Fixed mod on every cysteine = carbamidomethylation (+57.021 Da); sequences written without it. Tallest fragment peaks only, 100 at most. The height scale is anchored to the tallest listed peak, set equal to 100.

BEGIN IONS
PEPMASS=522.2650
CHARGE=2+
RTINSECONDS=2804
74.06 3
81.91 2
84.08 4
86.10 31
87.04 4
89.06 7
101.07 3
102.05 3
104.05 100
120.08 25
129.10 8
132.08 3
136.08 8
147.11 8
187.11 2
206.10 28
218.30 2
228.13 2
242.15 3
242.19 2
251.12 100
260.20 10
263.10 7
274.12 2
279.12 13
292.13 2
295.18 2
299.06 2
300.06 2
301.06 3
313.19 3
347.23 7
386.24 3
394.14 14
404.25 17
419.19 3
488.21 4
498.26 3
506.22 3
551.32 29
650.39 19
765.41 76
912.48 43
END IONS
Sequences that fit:
* MFDVFGSLK [99%]
Calculated mass: 1042.5158 Da
Bonds covered: 8 of 8
From protein: Innexin (inx, A0A9P0MS36)
Residues: 1-9
Organism: Nezara viridula
Neutral mass: 1042.515 Da
Order not fixed by the main ion series: none
Marked peaks: {"y1+ +K": 147.11, "y2+ +L": 260.20, "y3+ +S": 347.23, "y4+ +G": 404.25, "y5+ +F": 551.32, "y6+ +V": 650.39, "y7+ +D": 765.41, "y8+ +F": 912.48, "b2+ +MF": 279.12, "b3+ +D": 394.14, "y1-H2O+": 129.10, "y2-H2O+": 242.19, "y4-H2O+": 386.24, "a2+": 251.12, "FD internal": 263.10, "FGS-H2O internal": 274.12, "FGS internal": 292.13, "DVFG internal": 419.19, "imm(K-NH3)": 84.08, "imm(L/I)": 86.10, "imm(M)": 104.05, "imm(F)": 120.08}

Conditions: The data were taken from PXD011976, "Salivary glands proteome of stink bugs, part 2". Organism(s): Nezara viridula. Recorded for this sample: material: salivary glands; sex and stage: mature female; extract: soluble protein extract, trypsin digest. Digestion was done with trypsin. The measurements were made on Q Exactive Plus.